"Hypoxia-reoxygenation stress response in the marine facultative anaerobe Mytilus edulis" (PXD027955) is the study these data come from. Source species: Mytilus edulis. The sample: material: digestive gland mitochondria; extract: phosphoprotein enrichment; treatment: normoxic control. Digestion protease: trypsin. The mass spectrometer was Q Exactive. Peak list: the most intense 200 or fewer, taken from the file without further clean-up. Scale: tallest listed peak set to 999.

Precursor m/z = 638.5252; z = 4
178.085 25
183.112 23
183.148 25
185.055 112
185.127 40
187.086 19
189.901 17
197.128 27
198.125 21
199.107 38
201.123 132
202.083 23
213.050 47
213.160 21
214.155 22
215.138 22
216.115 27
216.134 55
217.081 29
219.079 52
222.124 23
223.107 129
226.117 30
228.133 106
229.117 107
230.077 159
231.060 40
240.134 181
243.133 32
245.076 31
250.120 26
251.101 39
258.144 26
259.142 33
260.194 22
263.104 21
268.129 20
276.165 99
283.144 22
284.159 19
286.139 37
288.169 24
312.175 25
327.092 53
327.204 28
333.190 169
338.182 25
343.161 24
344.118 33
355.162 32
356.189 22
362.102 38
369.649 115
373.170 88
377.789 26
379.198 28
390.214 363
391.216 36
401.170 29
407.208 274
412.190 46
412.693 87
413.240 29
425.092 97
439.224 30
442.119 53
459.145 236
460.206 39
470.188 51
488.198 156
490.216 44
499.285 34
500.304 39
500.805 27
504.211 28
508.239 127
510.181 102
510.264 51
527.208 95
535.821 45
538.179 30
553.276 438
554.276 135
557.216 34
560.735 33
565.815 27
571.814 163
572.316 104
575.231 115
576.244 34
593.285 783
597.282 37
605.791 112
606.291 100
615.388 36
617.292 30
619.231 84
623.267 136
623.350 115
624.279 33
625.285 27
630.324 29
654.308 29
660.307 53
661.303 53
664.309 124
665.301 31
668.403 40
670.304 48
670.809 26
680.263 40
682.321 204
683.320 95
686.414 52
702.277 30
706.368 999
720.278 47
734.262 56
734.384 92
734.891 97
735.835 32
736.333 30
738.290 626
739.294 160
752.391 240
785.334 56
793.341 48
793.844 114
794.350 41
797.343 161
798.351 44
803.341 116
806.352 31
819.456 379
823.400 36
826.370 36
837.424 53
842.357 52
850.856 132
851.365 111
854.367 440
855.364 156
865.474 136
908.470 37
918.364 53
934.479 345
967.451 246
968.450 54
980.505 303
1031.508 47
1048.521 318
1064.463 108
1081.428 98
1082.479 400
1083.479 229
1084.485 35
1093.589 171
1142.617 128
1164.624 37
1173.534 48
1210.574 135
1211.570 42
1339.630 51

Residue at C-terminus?
The residue is lysine (K).

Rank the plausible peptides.
YSKEDDLDDMEKDLGDEYGWK, probability 99%

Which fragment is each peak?
| m/z | ion |
|---|---|
| 333.190 | y2 |
| 390.214 | y3 |
| 553.276 | y4 |
| 682.321 | y5 |
| 797.343 | y6 |
| 854.367 | y7 |
| 967.451 | y8 |
| 1082.479 | y9 |
| 1210.574 | y10 |
| 605.791 | y10(2+) |
| 1339.630 | y11 |
| 670.304 | y11(2+) |
| 735.835 | y12(2+) |
| 793.341 | y13(2+) |
| 850.856 | y14(2+) |
| 251.101 | b2 |
| 379.198 | b3 |
| 508.239 | b4 |
| 623.267 | b5 |
| 738.290 | b6 |
| 369.649 | b6(2+) |
| 1081.428 | b9 |
| 664.309 | y5-H2O |
| 665.301 | y5-NH3 |
| 1064.463 | y9-H2O |
| 597.282 | y10-NH3(2+) |
| 661.303 | y11-H2O(2+) |
| 720.278 | b6-H2O |
| 223.107 | a2 |
| 286.139 | DLG internal |
| 355.162 | KED-H2O internal |
| 362.102 | DDM internal |
| 373.170 | KED internal |
| 460.206 | SKED internal |
| 488.198 | KEDD internal |
| 504.211 | DMEK internal |
| 391.216 | y3 isotope |
| 554.276 | y4 isotope |
| 606.291 | y10(2+) isotope |
| 670.809 | y11(2+) isotope |
| 683.320 | y5 isotope |
| 736.333 | y12(2+) isotope |
| 739.294 | b6 isotope |
| 798.351 | y6 isotope |
| 851.365 | y14(2+) isotope |
| 855.364 | y7 isotope |
| 968.450 | y8 isotope |
| 1083.479 | y9 isotope |
| 1084.485 | y9 2nd isotope |
| 1211.570 | y10 isotope |